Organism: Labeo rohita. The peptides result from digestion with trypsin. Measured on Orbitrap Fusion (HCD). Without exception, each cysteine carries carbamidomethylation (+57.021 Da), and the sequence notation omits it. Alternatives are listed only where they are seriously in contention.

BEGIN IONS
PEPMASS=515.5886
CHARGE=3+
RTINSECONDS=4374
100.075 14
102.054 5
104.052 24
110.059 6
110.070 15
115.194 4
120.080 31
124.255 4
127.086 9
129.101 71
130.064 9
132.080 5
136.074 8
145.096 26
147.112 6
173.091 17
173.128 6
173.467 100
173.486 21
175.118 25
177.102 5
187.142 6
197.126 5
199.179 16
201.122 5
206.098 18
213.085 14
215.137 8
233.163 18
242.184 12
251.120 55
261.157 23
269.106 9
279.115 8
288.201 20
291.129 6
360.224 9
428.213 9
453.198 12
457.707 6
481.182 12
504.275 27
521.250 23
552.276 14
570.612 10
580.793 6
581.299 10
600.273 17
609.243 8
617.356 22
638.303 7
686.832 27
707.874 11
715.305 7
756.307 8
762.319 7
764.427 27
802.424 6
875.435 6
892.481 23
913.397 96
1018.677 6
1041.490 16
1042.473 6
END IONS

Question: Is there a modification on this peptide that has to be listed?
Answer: The answer is no.

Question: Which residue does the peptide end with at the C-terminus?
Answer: Arginine, symbol R.

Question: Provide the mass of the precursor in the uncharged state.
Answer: The neutral mass is 1543.744 Da, from (m/z − 1.00728) × 3.

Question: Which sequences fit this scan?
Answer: ATPDMHQFLSELR (confident)

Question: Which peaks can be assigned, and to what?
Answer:
ion	m/z
y1	175.118
y2	288.201
y4	504.275
y5	617.356
y6	764.427
y7	892.481
y9^2	580.793
y10^2	638.303
y11^2	686.832
b2	173.091
a2	145.096
int PDMH	481.182
int PDMHQ	609.243
int PDMHQF	756.307
imm(E)	102.054
imm(M)	104.052
imm(H)	110.070
imm(F)	120.080

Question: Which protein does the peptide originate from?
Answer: Phosphomannomutase (ROHU_012378, A0A498LLC9), residues 27 to 39 (other genes whose proteins hold it: 1).

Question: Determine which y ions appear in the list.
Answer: y1, y2, y4, y5, y6, y7, y9, y10 and y11.